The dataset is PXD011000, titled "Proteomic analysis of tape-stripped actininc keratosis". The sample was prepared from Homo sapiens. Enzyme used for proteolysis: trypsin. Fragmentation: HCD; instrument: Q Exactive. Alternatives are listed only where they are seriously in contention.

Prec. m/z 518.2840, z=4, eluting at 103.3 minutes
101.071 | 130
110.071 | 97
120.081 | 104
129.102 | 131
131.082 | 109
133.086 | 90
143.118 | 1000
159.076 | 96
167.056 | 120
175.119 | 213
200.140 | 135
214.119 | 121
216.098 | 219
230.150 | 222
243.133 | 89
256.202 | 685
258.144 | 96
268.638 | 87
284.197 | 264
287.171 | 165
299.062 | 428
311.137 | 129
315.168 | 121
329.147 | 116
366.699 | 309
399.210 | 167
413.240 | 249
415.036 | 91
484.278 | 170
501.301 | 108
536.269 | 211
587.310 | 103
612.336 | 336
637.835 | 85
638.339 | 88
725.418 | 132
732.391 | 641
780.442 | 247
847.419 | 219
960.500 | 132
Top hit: (+57.02)-LLEAQIATGGVIDPVHSHR
ID confidence: medium
Matched peaks: 101.071: Imm-Q, 110.071: Imm-H, 131.082: internal-TG-CO, 143.118: a1, 159.076: internal-TG, 175.119: y1, 214.119: internal-GGV, 216.098: internal-TGG, 243.133: internal-LE, 256.202: a2, 268.638: y4^2+, 284.197: b2, 311.137: internal-EAQ-H2O, 315.168: internal-TGGV, 329.147: internal-EAQ, 366.699: y6^2+, 399.210: y3, 413.240: b3, 484.278: b4, 536.269: y4, 587.310: y11^2+, 612.336: b5, 637.835: y12^2+, 638.339: y12^2+ isotope, 725.418: b6, 732.391: y6, 847.419: y7, 960.500: y8